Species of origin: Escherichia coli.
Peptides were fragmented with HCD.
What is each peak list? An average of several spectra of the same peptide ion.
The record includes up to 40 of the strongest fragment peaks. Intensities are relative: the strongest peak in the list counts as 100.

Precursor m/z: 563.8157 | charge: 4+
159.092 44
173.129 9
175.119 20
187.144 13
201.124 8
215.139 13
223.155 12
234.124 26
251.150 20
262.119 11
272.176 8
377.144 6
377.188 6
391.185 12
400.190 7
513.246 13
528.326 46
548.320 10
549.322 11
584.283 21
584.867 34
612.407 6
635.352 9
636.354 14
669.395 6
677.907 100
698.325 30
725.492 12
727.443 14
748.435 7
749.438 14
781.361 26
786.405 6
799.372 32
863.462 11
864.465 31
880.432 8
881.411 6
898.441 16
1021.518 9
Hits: {"HLFDANTVWLGLKRGQLQR": "near certain, 99%"}
Elemental formula: C102H162N32O26
Explained intensity: 68%
Cleavages seen: 9 of 18
Protein's organism: Escherichia coli
Residues the ladder does not order: H1-L2, F3-D4, G11-Q18
Labelled peaks:
y1 +R	175.119
y9 2+	528.326
y10 2+ +L	584.867
y11 2+ +W	677.907
y12 2+ +V	727.443
b2 +HL	251.150
b4 +FD	513.246
b5 +A	584.283
b6 +N	698.325
b7 +T	799.372
b7 2+	400.190
b8 +V	898.441
y11-NH3 2+	669.395
b7-H2O	781.361
b7-H2O 2+	391.185
b8-H2O	880.432
b8-NH3	881.411
a2	223.155
int. TV-CO	173.129
int. TV	201.124
W immonium	159.092